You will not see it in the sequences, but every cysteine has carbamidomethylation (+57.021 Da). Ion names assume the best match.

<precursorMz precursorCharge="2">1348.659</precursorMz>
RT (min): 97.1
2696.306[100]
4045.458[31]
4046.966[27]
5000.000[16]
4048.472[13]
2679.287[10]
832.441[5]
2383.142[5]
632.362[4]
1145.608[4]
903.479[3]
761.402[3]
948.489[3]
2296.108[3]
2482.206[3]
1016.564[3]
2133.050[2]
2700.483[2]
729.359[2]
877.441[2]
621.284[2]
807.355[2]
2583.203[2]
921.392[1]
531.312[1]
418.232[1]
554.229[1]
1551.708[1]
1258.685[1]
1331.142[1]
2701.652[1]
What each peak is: 418.232: y4 | 531.312: y5 +L | 632.362: y6 +T | 761.402: y7 +E | 832.441: y8 +A | 903.479: y9 +A | 1016.564: y10 +L | 1145.608: y11 +E | 1258.685: y12 +I | 2133.050: y21 | 2296.108: y22 +Y | 2383.142: y23 +S | 2482.206: y24 +V | 621.284: b6 | 807.355: b8 +GE | 921.392: b9 +N | 1551.708: b15 | 2696.306: prec
First choice: VDVSYGGENGFNQAIELAAETLGDVK - 0.99
Modifications: none
Molecular formula: C117H182N30O43
Intensity explained: 57%
Bond coverage: 16 of 25
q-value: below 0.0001

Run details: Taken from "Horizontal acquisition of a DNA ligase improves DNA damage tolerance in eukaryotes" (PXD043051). Organism: Adineta vaga. Conditions of this sample: material: whole animal soluble protein extract. Proteins were digested with trypsin. Measured on timsTOF Pro.